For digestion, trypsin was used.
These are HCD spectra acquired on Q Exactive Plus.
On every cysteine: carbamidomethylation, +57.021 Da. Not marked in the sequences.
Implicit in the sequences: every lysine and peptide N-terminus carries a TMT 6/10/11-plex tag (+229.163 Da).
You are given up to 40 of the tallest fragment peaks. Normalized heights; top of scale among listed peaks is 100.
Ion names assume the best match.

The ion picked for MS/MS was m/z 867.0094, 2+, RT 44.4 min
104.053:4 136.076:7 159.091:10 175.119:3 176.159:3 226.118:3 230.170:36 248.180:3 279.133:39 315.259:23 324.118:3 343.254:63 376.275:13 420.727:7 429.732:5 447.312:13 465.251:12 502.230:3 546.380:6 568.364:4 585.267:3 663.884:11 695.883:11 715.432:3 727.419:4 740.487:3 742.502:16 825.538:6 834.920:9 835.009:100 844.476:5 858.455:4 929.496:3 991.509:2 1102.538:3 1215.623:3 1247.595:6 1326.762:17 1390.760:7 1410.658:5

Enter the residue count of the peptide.
Length: 12 residues.

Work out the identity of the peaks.
Imm-M = 104.053, PGA internal = 226.118, whole tag = 230.170, a1 = 315.259, b1 = 343.254, y1 = 376.275, y2 = 447.312, PGAFE internal = 502.230, y3 = 546.380, b4 = 568.364, y11-CH4SO^2 = 663.884, y11^2 = 695.883, b5 = 715.432, y5 = 742.502, y6-CH4SO = 825.538, prec-CH4SO^2 = 835.009, b6 = 844.476, b7 = 991.509, y11-CH4SO = 1326.762, y11 = 1390.760

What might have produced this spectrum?
1) LPGAFEM(+15.99)PVVAK, probability 0.99

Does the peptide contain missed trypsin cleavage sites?
None.

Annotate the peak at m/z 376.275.
The peak at m/z 376.275 is the ion y1, which here means the last residue (K), charge 1+.

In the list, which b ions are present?
b1, b4, b5, b6 and b7.